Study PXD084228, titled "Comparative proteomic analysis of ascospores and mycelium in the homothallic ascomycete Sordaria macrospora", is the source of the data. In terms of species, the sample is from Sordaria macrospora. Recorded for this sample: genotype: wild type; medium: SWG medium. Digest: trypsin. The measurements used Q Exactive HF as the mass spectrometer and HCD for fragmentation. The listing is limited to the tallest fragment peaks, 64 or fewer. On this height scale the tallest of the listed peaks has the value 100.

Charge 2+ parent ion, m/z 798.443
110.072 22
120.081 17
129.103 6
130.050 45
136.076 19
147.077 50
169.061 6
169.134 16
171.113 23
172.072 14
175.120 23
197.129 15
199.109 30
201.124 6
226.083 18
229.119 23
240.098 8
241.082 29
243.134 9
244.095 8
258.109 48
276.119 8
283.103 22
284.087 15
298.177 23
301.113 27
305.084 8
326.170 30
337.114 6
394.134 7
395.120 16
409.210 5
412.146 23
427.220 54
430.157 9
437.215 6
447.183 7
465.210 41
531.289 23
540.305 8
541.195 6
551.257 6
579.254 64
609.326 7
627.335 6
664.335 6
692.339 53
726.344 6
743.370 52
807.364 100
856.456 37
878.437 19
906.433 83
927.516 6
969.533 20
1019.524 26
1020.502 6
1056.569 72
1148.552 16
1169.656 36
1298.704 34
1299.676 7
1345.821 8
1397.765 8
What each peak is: y(9) (1056.569); b(4) (427.220); y(6) (743.370); y(7) (856.456); y(10) (1169.656); y(11) (1298.704); int(PVE) (326.170); b(2) (199.109); b(3) (298.177); a(2) (171.113); y(1) (175.120); y(4) (531.289); y(8) (969.533); y(12) (1397.765); b(5) (540.305); b(6)-18 (609.326); b(6) (627.335); y(6)-17 (726.344); b(4)-18 (409.210)
Best match: TPVEISILPDQIDR
Match confidence: 0.99
Modified residues: none | Intensity explained: 34% | Protein match: Protein arginine N-methyltransferase (SMACR_02353, A0A8S8ZTB2) | Organism: Sordaria macrospora | Observed mass: 1594.871 Da | Order not shown by the fragments: T1-P2, P9-D10, Q11-D13